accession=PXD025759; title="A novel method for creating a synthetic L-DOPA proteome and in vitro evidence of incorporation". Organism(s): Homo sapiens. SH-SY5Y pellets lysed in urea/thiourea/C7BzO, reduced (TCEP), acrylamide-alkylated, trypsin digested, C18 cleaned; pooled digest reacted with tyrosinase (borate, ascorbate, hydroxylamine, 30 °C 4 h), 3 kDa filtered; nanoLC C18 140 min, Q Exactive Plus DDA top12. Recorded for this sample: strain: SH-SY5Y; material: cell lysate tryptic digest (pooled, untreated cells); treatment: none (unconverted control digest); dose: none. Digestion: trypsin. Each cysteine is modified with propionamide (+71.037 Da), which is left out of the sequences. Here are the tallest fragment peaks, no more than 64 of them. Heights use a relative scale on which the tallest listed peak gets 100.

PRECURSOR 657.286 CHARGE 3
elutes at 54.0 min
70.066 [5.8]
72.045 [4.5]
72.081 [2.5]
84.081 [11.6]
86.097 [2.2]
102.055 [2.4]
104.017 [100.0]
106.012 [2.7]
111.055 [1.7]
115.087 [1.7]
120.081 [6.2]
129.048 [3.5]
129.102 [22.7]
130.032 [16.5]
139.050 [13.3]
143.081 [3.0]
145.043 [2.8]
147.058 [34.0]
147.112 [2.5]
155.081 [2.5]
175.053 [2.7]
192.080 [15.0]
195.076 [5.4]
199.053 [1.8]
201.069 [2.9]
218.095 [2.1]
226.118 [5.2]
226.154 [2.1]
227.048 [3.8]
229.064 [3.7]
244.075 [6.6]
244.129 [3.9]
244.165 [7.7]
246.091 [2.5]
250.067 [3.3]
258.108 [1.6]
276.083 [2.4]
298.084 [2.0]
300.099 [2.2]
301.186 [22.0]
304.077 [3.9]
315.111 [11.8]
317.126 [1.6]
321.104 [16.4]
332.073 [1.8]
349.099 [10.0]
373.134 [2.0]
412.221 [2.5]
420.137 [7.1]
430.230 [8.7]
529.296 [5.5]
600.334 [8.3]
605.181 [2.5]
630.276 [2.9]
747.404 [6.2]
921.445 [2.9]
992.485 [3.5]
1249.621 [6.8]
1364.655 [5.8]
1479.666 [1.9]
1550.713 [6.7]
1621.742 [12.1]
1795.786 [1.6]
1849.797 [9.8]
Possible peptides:
1) CCAADDKEACFAVEGPK: firm, 99%
Modified residues: only the fixed ones
Molecular formula: C81H128N22O29S3
Cleavages seen: 15 of 16
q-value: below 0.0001
Species: Bos taurus
Order not fixed by the main ion series: K7-E8
Peaks accounted for: 70.07 imm P, 72.08 imm V, 84.08 imm K-17, 102.06 imm E, 120.08 imm F, 129.10 y1-18, 147.06 a1, 147.11 y1, 226.15 y2-18, 244.17 y2, 258.11 internal AAD, 301.19 y3, 317.13 internal CAA, 321.10 a2, 349.10 b2, 373.13 internal AADD, 412.22 y4-18, 420.14 b3, 430.23 y4, 529.30 y5, 600.33 y6, 747.40 y7, 921.45 y8, 992.49 y9, 1249.62 y11, 1364.66 y12, 1479.67 y13, 1550.71 y14, 1621.74 y15, 1795.79 y16